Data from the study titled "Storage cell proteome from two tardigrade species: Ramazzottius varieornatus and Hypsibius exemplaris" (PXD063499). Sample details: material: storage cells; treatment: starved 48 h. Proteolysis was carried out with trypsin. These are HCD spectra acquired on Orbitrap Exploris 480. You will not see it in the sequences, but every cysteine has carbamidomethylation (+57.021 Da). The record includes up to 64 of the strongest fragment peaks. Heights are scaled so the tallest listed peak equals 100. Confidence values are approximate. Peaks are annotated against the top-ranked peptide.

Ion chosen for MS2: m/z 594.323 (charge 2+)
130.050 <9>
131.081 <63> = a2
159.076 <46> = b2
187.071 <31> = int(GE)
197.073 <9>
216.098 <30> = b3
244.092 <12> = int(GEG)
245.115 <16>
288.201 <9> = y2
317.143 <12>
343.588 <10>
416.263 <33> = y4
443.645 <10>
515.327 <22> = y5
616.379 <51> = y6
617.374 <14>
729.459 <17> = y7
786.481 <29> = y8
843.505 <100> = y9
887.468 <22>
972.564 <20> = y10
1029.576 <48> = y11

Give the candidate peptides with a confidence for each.
SAGEGGLTVGALR - 99%